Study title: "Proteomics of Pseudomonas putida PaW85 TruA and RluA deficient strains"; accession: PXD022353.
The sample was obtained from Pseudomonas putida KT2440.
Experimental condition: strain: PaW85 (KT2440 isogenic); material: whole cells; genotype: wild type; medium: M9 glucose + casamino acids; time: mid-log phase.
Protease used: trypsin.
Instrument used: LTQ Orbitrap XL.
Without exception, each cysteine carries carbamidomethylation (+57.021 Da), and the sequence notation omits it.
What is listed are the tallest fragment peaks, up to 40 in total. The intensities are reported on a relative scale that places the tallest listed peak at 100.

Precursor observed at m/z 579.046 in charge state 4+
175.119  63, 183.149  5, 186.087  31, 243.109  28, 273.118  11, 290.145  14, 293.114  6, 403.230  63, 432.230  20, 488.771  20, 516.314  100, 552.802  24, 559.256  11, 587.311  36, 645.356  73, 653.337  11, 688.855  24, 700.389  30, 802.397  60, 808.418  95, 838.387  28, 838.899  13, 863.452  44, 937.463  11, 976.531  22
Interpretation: AAGHHLLYLQSNAEYELIDR (prob. 0.99)
Formula: C103H157N29O32 | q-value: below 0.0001 | Protein: 3-dehydroquinate dehydratase 1 (aroQ1, Q88QD4) | Protein positions: 41-60 | Neutral mass: 2312.155 Da
Assignments: 175.12 y(1)+, 290.15 y(2)+, 403.23 y(3)+, 516.31 y(4)+, 645.36 y(5)+, 808.42 y(6)+, 937.46 y(7)+, 700.39 b(7)+, 863.45 b(8)+, 432.23 b(8)++, 976.53 b(9)+, 488.77 b(9)++, 552.80 b(10)++, 653.34 b(12)++, 688.86 b(13)++, 273.12 y(2)-NH3+, 186.09 int(NA), 293.11 int(EY)